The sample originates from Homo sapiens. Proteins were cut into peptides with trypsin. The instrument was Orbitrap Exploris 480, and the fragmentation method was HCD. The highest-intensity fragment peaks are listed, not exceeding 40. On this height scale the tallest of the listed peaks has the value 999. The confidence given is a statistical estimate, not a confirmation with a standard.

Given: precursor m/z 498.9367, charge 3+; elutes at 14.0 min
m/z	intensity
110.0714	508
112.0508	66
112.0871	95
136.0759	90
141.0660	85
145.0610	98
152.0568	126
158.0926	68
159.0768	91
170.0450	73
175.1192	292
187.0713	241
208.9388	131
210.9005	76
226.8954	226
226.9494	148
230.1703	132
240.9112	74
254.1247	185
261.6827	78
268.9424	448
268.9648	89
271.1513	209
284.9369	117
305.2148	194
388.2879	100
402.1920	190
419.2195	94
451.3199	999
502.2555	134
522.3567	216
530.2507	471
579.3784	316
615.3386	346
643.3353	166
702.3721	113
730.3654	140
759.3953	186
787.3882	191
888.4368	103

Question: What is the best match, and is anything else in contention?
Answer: {"NRMQLSGEGAK[+304.2071]": "99%"}

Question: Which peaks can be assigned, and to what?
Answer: 112.0871 (Imm-R-NH3), 145.0610 (internal-SG), 159.0768 (internal-GE-CO), 187.0713 (internal-GE), 254.1247 (b2-NH3), 261.6827 (y2²⁺), 271.1513 (b2), 305.2148 (intact tag), 402.1920 (b3), 451.3199 (y1), 502.2555 (a4), 522.3567 (y2), 530.2507 (b4), 579.3784 (y3), 615.3386 (a5), 643.3353 (b5), 702.3721 (a6), 730.3654 (b6), 759.3953 (a7), 787.3882 (b7)